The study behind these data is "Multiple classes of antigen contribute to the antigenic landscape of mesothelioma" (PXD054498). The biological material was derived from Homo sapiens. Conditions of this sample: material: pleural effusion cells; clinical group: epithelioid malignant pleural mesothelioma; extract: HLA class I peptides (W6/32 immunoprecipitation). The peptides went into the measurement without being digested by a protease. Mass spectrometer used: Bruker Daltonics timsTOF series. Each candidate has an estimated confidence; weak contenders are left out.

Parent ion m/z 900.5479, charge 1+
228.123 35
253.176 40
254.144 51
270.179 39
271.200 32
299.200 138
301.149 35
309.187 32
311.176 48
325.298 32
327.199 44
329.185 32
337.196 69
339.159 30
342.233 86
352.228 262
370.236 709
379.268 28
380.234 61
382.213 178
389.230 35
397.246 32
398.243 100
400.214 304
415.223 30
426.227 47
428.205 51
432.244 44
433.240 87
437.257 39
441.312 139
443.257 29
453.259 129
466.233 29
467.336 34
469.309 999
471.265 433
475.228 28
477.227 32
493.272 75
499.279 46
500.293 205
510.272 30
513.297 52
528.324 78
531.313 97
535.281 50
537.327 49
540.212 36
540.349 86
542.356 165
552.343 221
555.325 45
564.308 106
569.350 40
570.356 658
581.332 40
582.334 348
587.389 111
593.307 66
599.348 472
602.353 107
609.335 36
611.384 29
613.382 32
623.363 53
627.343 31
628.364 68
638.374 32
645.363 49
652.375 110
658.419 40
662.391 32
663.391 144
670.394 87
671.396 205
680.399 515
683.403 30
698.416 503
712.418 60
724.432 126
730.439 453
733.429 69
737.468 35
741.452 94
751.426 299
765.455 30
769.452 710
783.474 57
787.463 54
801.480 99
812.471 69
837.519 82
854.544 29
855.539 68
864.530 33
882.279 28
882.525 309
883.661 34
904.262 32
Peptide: VAKAVTQAL, probability 99%
Modified residues: none | Calculated mass: 899.5440 Da | Precursor error: -3.8 ppm | Explained intensity: 57% | Measured neutral mass: 899.541 Da
Labelled peaks:
b3	299.200
internal TQA	301.149
internal VTQ	329.185
b4-H2O	352.228
b4	370.236
internal AVTQ	400.214
y4-NH3	415.223
y4	432.244
a5	441.312
b5	469.309
y5-H2O	513.297
y5	531.313
a6	542.356
b6-H2O	552.343
b6	570.356
y6	602.353
b7-H2O	680.399
b7	698.416
y7-H2O	712.418
y7	730.439
a8	741.452
b8-H2O	751.426
b8	769.452
y8-H2O	783.474
y8	801.480
parent-H2O	882.525